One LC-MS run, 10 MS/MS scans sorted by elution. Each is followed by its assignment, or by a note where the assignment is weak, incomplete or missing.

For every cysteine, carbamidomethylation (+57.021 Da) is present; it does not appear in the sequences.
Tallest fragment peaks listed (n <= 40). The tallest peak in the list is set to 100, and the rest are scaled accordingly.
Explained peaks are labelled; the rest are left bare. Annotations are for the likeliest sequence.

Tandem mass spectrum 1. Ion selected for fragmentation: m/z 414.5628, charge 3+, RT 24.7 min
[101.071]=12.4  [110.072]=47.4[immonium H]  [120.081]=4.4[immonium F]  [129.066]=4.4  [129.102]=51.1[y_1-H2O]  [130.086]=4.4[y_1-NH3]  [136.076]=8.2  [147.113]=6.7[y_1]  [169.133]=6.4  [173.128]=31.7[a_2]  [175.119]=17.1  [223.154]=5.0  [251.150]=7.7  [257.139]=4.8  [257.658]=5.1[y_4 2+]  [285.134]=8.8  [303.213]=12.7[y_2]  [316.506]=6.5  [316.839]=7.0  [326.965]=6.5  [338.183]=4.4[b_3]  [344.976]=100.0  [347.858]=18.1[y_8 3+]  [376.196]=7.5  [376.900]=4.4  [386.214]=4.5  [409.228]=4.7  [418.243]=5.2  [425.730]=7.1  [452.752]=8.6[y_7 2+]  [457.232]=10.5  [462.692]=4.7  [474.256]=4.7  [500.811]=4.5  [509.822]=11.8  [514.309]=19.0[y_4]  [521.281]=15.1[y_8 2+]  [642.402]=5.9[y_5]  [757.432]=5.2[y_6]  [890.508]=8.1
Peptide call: TVHFDKPNRK
P(correct): 99%
Other contenders: n/a
Monoisotopic mass: 1240.6677 Da; Share of listed intensity explained: 47%

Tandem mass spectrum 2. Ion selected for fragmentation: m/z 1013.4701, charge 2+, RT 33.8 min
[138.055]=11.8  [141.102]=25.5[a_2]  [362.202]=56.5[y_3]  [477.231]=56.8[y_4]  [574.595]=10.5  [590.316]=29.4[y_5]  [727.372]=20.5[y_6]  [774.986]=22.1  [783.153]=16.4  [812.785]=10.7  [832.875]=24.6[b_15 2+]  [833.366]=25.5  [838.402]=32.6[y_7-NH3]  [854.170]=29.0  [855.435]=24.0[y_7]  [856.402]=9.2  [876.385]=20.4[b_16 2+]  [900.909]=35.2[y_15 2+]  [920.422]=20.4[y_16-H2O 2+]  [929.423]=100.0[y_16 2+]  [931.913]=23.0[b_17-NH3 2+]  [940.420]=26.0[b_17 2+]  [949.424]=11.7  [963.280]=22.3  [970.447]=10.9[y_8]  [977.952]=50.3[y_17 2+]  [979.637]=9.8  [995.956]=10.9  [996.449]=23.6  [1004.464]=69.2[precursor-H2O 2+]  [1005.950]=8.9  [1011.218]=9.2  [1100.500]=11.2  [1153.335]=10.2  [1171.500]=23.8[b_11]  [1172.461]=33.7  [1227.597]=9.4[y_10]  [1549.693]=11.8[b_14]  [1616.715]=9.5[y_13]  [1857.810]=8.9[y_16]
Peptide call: APGPSTCQKEN(+0.98)QHLDSQK
P(correct): 99%
Other contenders: n/a
Monoisotopic mass: 2024.9222 Da; Share of listed intensity explained: 71%

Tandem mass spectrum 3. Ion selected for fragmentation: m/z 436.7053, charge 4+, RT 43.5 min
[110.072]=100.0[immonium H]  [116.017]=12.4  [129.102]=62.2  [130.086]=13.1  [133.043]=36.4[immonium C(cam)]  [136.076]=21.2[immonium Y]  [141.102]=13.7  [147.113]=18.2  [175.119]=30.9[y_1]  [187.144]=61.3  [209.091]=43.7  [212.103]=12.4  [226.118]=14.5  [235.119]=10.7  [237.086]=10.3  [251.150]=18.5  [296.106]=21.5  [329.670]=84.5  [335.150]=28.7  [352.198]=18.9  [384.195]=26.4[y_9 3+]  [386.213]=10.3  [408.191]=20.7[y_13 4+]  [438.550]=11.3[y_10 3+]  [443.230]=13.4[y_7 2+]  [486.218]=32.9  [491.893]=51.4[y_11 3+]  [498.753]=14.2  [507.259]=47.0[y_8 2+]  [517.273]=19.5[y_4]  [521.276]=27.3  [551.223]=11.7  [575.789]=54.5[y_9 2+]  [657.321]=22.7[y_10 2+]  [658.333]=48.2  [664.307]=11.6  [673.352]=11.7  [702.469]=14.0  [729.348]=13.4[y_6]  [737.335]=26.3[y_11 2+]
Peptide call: NGVCYHQRPDENVR
P(correct): 99%
Other contenders: n/a
Monoisotopic mass: 1742.7907 Da; Share of listed intensity explained: 44%

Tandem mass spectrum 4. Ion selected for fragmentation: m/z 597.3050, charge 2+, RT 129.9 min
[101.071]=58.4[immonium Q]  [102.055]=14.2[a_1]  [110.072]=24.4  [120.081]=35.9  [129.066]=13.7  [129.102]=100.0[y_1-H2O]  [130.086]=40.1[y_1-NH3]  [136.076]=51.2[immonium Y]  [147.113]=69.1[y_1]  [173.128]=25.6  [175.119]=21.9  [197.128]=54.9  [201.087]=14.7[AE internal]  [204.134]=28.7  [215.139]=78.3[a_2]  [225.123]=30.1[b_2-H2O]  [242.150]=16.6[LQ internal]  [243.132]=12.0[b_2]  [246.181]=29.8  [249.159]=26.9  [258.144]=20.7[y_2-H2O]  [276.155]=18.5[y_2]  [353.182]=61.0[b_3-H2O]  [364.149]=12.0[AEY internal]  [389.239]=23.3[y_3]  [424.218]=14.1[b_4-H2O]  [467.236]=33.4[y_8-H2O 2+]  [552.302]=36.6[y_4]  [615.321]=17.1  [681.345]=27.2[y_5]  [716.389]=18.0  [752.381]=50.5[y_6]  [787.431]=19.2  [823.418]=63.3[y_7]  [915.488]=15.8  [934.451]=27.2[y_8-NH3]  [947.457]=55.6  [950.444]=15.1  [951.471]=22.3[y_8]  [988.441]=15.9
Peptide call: ELQAAEYLEK
P(correct): 99%
Other contenders: n/a
Monoisotopic mass: 1192.5976 Da; Share of listed intensity explained: 68%

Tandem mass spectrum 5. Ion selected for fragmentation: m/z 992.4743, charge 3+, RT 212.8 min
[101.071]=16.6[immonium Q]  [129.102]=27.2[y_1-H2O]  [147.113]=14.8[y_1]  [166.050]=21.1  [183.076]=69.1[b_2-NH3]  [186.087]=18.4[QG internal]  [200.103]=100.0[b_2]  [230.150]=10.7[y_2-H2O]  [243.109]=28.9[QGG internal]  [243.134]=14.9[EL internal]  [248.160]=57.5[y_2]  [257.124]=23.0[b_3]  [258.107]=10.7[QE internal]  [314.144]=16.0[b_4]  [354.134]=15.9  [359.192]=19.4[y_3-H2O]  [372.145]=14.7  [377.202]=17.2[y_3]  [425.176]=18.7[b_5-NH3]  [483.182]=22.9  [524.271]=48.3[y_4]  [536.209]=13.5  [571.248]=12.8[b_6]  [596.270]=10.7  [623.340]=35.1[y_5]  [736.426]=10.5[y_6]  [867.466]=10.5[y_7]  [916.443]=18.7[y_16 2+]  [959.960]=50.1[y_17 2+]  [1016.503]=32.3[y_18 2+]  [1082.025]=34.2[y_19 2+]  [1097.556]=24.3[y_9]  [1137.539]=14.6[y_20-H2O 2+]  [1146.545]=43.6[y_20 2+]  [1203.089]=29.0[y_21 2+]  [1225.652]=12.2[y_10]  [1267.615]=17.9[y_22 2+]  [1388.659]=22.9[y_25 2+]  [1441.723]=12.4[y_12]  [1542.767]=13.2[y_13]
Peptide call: AQGGQELEMISGTMTSEKTEMIVFETK
P(correct): 99%
Other contenders: n/a
Monoisotopic mass: 2974.3974 Da; Share of listed intensity explained: 90%

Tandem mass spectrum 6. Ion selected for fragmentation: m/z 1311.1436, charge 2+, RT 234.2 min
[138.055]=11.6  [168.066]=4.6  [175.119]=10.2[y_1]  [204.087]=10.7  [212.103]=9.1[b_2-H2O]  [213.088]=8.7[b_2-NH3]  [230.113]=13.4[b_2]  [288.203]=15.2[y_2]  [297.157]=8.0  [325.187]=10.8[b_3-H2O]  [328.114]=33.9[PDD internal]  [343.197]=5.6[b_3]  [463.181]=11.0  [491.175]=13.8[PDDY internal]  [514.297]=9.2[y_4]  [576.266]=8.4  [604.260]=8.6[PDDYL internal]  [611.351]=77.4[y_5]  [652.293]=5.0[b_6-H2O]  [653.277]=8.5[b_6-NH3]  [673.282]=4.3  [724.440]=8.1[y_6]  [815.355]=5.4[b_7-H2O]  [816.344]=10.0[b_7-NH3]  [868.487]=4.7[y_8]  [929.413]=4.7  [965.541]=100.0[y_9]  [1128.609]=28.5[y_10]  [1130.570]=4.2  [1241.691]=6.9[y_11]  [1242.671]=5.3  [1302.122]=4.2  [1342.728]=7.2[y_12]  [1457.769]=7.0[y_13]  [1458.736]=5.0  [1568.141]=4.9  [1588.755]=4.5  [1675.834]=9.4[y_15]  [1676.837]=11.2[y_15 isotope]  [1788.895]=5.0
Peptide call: QTLPDDYLSMDTLYPGSLPPELR
P(correct): 99%
Other contenders: n/a
Monoisotopic mass: 2620.2731 Da; Share of listed intensity explained: 82%

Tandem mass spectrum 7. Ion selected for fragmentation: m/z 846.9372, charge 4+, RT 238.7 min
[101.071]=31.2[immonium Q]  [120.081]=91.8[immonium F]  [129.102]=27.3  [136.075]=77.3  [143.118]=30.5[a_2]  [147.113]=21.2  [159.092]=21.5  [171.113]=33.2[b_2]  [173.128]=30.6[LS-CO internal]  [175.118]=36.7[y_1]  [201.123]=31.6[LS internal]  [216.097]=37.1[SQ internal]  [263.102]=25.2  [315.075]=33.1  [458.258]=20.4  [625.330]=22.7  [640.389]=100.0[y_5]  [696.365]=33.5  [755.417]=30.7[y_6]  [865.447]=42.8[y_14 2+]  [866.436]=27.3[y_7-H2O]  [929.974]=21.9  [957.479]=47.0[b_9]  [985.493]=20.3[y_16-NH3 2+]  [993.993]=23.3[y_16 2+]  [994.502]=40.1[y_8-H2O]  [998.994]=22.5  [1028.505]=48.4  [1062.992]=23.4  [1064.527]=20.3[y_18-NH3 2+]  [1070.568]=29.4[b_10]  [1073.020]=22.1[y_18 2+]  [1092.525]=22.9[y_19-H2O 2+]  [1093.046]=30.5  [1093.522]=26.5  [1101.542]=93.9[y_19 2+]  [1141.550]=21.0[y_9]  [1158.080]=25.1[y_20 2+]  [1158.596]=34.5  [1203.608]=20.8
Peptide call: VALSQLQCGLLGSAEQSFLQLEQEN(+0.98)HSLKR
P(correct): 85%
Other contenders: n/a
Monoisotopic mass: 3383.7144 Da; Share of listed intensity explained: 63%

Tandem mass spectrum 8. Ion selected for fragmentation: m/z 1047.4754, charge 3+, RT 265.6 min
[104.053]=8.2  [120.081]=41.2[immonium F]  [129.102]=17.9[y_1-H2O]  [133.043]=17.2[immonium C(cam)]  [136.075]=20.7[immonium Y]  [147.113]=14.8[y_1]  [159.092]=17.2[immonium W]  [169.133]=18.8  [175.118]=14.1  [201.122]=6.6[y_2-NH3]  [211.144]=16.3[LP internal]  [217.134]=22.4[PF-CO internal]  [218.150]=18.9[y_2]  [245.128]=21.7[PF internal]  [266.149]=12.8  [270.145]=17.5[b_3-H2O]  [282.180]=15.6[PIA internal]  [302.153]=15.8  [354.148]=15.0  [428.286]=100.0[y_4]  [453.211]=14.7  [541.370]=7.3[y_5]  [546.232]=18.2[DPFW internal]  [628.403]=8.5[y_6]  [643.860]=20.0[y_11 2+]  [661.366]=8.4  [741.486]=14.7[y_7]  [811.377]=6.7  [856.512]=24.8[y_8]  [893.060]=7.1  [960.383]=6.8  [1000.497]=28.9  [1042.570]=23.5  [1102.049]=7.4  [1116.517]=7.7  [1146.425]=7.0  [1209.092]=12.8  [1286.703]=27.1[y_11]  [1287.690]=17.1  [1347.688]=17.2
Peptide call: SSLTCTDCGYCSTVFDPFWDLSLPIAK
P(correct): 90%
Other contenders: n/a
Monoisotopic mass: 3139.3977 Da; Share of listed intensity explained: 65%

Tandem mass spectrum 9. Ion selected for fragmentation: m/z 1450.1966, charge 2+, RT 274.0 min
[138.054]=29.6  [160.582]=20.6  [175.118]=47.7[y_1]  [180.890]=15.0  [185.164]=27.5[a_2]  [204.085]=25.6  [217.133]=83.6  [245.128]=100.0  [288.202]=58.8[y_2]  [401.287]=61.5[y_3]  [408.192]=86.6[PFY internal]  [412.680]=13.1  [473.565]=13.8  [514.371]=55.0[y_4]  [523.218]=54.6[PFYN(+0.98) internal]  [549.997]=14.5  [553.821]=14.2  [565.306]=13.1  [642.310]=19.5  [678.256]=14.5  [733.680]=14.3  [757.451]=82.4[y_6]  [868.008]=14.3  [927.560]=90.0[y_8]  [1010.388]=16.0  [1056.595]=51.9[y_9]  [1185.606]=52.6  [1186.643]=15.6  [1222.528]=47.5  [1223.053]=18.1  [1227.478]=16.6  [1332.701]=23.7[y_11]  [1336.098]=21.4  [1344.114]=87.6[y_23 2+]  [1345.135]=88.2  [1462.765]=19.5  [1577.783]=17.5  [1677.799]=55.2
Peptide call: IVPFYN(+0.98)GGNCVTDEFEEGIQDIILR
P(correct): 75%
Other contenders: IVPFYNGGN(+0.98)CVTDEFEEGIQDIILR [15%]
Same sequence; the site is what is uncertain.

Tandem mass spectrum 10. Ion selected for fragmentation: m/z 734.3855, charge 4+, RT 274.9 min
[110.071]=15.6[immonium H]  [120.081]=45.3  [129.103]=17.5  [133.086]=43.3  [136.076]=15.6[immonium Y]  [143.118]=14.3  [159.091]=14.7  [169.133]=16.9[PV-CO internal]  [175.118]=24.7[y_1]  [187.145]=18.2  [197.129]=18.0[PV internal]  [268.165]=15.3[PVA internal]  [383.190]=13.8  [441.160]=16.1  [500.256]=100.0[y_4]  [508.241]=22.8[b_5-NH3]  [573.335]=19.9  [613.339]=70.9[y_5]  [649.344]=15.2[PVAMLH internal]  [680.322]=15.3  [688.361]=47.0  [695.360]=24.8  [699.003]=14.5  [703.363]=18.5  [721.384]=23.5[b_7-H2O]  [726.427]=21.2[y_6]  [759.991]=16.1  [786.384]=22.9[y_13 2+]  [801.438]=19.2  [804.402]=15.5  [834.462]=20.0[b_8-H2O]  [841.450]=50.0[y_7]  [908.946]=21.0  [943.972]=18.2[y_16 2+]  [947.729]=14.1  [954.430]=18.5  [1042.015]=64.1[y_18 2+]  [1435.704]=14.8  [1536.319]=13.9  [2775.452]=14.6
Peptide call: QPLADLTIPVAMLHYADMLDILSHTR
P(correct): 90%
Other contenders: n/a
Monoisotopic mass: 2933.5143 Da; Share of listed intensity explained: 53%

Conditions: Biological source: Homo sapiens. Conditions of this sample: material: ejaculated spermatozoa. Digested with trypsin. Tandem mass spectra were obtained by HCD.